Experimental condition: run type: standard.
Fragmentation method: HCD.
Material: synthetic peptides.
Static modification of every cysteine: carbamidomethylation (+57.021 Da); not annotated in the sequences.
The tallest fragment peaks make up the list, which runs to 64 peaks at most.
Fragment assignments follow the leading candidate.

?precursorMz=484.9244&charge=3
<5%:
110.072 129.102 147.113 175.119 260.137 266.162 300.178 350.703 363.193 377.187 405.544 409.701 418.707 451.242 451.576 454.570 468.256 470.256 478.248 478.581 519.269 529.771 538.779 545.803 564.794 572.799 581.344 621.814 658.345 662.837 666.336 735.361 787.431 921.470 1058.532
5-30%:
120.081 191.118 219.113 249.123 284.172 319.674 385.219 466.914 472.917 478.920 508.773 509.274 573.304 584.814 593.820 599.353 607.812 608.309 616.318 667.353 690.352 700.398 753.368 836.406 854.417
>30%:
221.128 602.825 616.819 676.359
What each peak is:
110.07 → immonium H
120.08 → immonium F
129.10 → y1-H2O
147.11 → y1
221.13 → a2
249.12 → b2
260.14 → b4++
266.16 → y2-H2O
284.17 → y2
300.18 → y5++
350.70 → y6++
377.19 → b6++
385.22 → y3
418.71 → b7-H2O++
451.24 → y11+++
451.58 → y11+++ isotope
468.26 → y4-H2O
478.92 → p-H2O+++
519.27 → b4
545.80 → y9++
581.34 → y5-H2O
593.82 → y10-H2O++
599.35 → y5
602.83 → y10++
666.34 → b5
667.35 → y11-H2O++
676.36 → y11++
700.40 → y6
735.36 → b6-H2O
753.37 → b6
787.43 → y7
836.41 → b7-H2O
854.42 → b7
Assignment: TFNRFSTLTTHK
Est. probability: 0.99
Other candidates: none
Mods: none; Elemental formula: C65H101N19O19; Calculated monoisotopic mass: 1451.7521 Da; Precursor mass error: -0.5 ppm; Share of listed intensity explained: 59%; Backbone bonds with an ion: 10 of 11; Measured neutral mass: 1451.751 Da; Order not shown by the fragments: L8-T9